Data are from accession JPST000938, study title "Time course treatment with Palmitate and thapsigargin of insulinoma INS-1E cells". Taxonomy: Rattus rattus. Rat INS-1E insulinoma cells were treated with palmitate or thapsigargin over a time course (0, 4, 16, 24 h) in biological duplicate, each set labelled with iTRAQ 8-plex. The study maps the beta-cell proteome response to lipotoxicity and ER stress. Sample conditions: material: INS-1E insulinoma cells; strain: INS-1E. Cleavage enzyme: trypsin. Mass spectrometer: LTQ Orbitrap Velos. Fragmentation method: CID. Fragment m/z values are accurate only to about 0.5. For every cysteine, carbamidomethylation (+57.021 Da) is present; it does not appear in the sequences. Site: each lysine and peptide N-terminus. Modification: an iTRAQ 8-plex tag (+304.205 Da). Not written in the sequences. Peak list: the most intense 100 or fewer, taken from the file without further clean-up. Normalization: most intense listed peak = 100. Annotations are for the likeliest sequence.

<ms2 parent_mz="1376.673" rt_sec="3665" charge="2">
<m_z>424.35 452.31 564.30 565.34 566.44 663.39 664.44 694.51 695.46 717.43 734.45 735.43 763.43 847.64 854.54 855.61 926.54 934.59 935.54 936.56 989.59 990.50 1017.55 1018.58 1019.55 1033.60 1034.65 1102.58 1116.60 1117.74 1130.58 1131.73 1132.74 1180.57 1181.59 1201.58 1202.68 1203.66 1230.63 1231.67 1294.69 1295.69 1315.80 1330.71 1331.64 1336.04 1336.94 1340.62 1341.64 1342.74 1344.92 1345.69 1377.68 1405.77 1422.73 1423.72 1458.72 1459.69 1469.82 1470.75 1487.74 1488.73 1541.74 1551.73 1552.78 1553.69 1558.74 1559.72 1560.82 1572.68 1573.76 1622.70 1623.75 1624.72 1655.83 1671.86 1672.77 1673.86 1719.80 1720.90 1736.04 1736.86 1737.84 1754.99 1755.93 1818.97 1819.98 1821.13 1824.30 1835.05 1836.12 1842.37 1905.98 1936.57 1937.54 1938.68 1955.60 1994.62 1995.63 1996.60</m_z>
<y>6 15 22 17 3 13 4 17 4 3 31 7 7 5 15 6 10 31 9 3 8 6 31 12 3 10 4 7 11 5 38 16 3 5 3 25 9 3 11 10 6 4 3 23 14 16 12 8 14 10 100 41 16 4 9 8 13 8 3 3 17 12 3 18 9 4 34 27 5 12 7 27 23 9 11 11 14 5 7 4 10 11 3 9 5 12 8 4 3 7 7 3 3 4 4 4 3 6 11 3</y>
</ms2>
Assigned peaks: y5 (564.30) | y6 (663.39) | y7 (734.45) | y9 (934.59) | y10 (1033.60) | y11 (1180.57) | y12 (1294.69) | y13 (1422.73) | y14 (1551.73) | y15 (1622.70) | y16 (1736.04) | b1 (452.31) | b3 (694.51) | b4 (854.54) | b5 (1017.55) | b6 (1130.58) | b7 (1201.58) | b8 (1330.71) | b9 (1458.72) | b10 (1572.68) | b11 (1719.80) | b12 (1818.97) | b13 (1905.98) | y7-17 (717.43) | y13-17 (1405.77) | a1 (424.35) | a5 (989.59) | a6 (1102.58) | y6 isotope (664.44) | b3 isotope (695.46) | y7 isotope (735.43) | b4 isotope (855.61) | y9 isotope (935.54) | b5 isotope (1018.58) | y10 isotope (1034.65) | b6 isotope (1131.73) | y11 isotope (1181.59) | b7 isotope (1202.68) | y12 isotope (1295.69) | b8 isotope (1331.64) | y13 isotope (1423.72) | b9 isotope (1459.69) | y14 isotope (1552.78) | b10 isotope (1573.76) | y15 isotope (1623.75) | b11 isotope (1720.90) | y16 isotope (1736.86) | b12 isotope (1819.98)
Top hit: FIECYIAEQNM(ox)VSIAVGCATR
Certainty: very strong, 99%
Mods: oxidation on M11; Calculated monoisotopic mass: 2751.3337 Da; Backbone bonds with an ion: 15 of 20; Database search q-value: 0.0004; Protein: Transketolase (Tkt, P50137); Measured neutral mass: 2751.331 Da